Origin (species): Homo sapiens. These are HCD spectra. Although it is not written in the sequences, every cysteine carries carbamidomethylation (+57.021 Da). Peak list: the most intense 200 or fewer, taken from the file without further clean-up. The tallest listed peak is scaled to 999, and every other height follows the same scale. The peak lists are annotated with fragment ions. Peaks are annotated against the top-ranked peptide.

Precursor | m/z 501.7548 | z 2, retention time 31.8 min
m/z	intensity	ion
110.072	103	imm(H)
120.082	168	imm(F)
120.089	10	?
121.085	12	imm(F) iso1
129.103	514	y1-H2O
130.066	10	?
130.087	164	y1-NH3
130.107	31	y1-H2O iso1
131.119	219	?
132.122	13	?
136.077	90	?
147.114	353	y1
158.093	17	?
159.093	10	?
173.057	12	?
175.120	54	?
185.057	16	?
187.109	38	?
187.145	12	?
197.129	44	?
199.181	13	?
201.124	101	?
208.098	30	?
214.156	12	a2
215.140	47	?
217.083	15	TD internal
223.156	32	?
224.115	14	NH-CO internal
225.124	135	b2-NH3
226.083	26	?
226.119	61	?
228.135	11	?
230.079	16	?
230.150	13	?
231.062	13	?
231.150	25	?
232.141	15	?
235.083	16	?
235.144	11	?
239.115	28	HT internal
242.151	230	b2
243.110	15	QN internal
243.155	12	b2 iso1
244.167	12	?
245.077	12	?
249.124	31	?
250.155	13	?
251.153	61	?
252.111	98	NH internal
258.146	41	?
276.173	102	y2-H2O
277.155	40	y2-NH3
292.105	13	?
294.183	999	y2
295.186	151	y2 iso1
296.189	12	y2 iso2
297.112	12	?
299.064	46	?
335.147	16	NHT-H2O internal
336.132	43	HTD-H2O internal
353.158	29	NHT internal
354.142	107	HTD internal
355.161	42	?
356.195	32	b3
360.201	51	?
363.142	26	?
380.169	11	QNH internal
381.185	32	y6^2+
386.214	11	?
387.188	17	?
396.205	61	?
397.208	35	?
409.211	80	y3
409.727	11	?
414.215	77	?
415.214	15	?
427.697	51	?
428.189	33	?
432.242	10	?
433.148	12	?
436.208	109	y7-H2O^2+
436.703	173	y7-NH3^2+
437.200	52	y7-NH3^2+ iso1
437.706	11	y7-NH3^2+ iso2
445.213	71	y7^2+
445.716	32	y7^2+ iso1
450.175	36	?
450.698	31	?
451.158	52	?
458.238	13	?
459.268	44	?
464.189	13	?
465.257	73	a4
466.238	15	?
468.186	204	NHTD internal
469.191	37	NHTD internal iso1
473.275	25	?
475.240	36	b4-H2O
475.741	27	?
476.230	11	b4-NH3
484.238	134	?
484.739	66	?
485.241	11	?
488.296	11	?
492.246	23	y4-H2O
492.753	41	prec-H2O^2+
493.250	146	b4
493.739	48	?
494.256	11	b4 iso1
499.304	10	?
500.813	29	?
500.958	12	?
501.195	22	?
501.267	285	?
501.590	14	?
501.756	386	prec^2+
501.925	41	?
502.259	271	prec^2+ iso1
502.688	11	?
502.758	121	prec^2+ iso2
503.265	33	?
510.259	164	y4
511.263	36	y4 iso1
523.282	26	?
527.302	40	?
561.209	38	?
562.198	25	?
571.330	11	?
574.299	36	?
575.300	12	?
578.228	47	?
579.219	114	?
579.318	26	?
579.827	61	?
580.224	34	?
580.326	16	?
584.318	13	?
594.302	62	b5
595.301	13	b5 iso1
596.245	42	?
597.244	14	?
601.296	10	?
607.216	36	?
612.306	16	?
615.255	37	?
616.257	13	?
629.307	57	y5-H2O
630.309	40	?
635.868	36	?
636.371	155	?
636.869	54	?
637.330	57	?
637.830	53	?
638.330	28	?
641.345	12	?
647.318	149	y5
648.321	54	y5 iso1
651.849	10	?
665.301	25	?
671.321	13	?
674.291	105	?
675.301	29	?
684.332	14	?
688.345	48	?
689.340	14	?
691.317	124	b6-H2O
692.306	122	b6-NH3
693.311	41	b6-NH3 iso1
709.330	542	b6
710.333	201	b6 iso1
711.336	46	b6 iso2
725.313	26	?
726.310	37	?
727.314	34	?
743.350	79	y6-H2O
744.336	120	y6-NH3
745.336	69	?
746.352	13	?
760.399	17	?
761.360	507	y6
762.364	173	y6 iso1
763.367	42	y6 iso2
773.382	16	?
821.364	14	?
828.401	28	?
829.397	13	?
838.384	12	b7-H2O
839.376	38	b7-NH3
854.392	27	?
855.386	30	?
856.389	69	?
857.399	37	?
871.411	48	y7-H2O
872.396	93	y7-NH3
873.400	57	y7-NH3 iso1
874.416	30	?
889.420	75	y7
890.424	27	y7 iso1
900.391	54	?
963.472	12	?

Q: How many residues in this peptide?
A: 8 residues long.

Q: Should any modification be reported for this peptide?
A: The answer is no.

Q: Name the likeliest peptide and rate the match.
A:
* LQNHTDFK (prob. 99%)
Probably co-isolated: HLYIGGDDEPQEK (3+), giving 251.153: b2; 414.215: b3; 501.267: y4; 527.302: b4; 584.318: b5; 630.309: y5; 641.345: b6; 745.336: y6